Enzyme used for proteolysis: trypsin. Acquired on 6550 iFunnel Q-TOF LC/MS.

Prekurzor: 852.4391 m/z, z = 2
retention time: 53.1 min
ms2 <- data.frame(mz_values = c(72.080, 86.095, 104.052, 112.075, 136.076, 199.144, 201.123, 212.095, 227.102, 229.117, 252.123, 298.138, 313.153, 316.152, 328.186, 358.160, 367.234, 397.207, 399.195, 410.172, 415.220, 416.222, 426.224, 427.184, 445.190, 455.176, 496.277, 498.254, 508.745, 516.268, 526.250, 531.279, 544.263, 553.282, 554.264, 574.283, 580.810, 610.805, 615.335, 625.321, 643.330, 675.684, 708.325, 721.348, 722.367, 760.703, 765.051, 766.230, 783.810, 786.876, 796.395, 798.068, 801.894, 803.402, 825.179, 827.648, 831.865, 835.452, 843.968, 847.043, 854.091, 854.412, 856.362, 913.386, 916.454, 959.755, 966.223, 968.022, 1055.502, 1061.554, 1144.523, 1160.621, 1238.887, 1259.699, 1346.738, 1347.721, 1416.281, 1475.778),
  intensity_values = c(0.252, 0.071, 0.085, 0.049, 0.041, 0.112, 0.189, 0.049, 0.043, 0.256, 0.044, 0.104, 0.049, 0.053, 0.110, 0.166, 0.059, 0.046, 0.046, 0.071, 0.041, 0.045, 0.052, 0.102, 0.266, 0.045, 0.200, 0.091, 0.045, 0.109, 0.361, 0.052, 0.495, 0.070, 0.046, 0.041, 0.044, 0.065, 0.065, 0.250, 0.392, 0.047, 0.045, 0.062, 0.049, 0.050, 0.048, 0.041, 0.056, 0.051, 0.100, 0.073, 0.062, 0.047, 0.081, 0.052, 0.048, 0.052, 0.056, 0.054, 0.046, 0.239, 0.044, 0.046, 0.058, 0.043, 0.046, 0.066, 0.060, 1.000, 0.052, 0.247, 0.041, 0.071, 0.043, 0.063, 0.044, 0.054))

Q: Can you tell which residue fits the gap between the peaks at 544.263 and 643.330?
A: The interval measures 99.067 and matches valine (V), residue mass 99.068.

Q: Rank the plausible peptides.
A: VEESVVPEIDAEFLK [99%]

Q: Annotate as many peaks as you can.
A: 722.367: y6+ | 835.452: y7+ | 1061.554: y9+ | 531.279: y9++ | 1160.621: y10+ | 580.810: y10++ | 1259.699: y11+ | 1346.738: y12+ | 1475.778: y13+ | 229.117: b2+ | 358.160: b3+ | 445.190: b4+ | 544.263: b5+ | 643.330: b6+ | 427.184: b4-H2O+ | 526.250: b5-H2O+ | 625.321: b6-H2O+ | 201.123: a2+ | 516.268: a5+ | 615.335: a6+ | 199.144: int VV | 227.102: int PE | 298.138: int ESV-H2O | 316.152: int ESV | 415.220: int ESVV | 72.080: imm. V | 86.095: imm. L/I

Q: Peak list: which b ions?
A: b2, b3, b4, b5 and b6.

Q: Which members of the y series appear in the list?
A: y6, y7, y9, y10, y11, y12 and y13.

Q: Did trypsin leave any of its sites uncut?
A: No missed cleavages.

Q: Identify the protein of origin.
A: Trigger factor (tig, G4T2I7), residues 238 to 252.